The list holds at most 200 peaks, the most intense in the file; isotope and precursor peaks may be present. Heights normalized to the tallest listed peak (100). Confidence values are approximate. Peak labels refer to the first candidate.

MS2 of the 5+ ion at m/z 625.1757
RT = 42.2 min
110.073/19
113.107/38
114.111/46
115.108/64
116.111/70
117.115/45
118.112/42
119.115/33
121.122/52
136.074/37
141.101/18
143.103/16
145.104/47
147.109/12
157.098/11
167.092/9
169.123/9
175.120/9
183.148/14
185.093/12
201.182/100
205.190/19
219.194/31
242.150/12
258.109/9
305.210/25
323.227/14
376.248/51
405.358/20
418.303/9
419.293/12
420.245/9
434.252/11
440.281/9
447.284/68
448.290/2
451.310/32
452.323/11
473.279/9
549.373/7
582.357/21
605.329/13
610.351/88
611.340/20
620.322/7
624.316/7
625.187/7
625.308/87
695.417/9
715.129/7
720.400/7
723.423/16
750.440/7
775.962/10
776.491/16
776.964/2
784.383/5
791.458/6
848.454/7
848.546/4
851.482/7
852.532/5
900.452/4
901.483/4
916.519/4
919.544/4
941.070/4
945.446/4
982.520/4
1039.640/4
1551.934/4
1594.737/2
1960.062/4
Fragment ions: 451.310 [y1 +K(itraq8)] | 549.373 [y4++ +TLK(itraq8)] | 1551.934 [y8] | 776.491 [y8++] | 376.248 [b1 +(itraq8)-A] | 447.284 [b2 +A] | 610.351 [b3 +Y] | 723.423 [b4 +L] | 851.482 [b5 +Q] | 419.293 [a2] | 582.357 [a3] | 136.074 [immonium Y] | 305.210 [tag ion] | 113.107 [reporter] | 114.111 [reporter] | 115.108 [reporter] | 116.111 [reporter] | 117.115 [reporter] | 118.112 [reporter] | 119.115 [reporter] | 121.122 [reporter] | 448.290 [b2 isotope]
Proposed peptide: (itraq8)-AAYLQETGK(itraq8)PLDETLK(itraq8)K(itraq8) - confident, 99%
PTMs: an iTRAQ 8-plex tag on the N-terminus, an iTRAQ 8-plex tag on K9, an iTRAQ 8-plex tag on K16 and an iTRAQ 8-plex tag on K17; Calculated mass: 3120.8469 Da; Mass error: -1.5 ppm; Share of listed intensity explained: 53%; Cleavages seen: 8 of 16; Protein: Annexin A1 (ANXA1, P04083); Protein positions: 82-98; Protein's organism: Homo sapiens; Neutral mass: 3120.842 Da; Residues whose order the peaks leave open: E6-K9, P10-E13, T14-K16

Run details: organism=Homo sapiens. Sample details: strain: Calu-3; material: cells. Enzyme used for proteolysis: trypsin. Source instrument: TripleTOF 5600.